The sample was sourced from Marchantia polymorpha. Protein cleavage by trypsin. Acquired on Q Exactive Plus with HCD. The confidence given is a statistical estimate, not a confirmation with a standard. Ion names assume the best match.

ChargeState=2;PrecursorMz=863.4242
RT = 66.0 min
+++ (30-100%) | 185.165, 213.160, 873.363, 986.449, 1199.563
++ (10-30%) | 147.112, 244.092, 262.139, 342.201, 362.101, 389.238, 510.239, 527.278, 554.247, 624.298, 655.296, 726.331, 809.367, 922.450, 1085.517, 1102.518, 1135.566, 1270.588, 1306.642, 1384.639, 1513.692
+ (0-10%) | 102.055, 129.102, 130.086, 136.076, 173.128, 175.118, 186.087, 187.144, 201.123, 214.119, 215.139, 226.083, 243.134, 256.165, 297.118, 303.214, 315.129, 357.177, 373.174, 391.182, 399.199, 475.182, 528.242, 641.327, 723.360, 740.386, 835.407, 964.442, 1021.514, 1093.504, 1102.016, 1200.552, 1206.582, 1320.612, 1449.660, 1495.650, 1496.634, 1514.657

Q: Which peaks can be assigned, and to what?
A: Imm-E = 102.055, y1-H2O = 129.102, y1-NH3 = 130.086, Imm-Y = 136.076, y1 = 147.112, a2 = 185.165, int(NA) = 186.087, b2 = 213.160, int(NV) = 214.119, int(IE-CO) = 215.139, int(EN-H2O) = 226.083, int(IE) = 243.134, int(EN) = 244.092, y2 = 262.139, int(ENA-H2O) = 297.118, int(ENA) = 315.129, b3 = 342.201, int(IEN) = 357.177, y3-H2O = 373.174, y3 = 391.182, int(NANV) = 399.199, b5 = 527.278, y4 = 554.247, b6-NH3 = 624.298, b6 = 641.327, y5 = 655.296, b7-NH3 = 723.360, y6 = 726.331, b7 = 740.386, y7-CH4SO = 809.367, y7 = 873.363, y8-CH4SO = 922.450, y8 = 986.449, y9-CH4SO = 1021.514, y9 = 1085.517, y10-CH4SO = 1135.566, y10 = 1199.563, y11 = 1270.588, y12 = 1384.639, y13 = 1513.692

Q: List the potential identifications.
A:
  VIENANVIM[Oxidation]ATYEDK (very high, 99%)

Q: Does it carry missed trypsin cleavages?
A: No site was missed.

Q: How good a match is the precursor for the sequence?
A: The m/z calculates to 863.4218, so the error is +2.7 ppm.

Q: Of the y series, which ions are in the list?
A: y1, y2, y3, y4, y5, y6, y7, y8, y9, y10, y11, y12 and y13.